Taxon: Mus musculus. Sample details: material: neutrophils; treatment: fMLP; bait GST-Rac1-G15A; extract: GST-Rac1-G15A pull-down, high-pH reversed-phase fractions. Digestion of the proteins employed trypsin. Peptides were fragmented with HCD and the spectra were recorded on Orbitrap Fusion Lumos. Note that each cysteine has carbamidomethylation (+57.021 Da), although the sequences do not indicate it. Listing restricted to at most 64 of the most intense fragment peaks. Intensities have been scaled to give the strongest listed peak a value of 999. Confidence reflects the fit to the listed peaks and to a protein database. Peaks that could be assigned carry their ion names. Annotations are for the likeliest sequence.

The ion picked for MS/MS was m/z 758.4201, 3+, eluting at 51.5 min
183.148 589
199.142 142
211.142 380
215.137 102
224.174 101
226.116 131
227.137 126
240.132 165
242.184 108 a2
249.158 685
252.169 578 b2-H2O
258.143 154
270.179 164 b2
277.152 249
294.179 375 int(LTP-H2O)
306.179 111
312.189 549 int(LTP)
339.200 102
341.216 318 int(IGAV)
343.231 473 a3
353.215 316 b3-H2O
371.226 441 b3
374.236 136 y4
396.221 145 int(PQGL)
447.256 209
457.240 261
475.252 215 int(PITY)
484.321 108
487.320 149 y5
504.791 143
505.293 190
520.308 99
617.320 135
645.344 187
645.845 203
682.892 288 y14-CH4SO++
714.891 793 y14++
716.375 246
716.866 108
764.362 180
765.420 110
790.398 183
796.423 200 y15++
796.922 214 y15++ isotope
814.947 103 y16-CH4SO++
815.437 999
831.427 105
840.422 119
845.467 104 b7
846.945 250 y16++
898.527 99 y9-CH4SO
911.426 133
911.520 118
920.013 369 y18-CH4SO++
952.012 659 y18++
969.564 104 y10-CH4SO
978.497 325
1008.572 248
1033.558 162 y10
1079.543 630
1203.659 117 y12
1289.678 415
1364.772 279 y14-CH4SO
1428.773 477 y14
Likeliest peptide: K(+27.99)LTPITYPQGLAM(+15.99)AKEIGAVK
How sure: 85%
Next best: none in contention
PTMs: formylation on K1 and oxidation on M13
Measured neutral mass: 2272.238 Da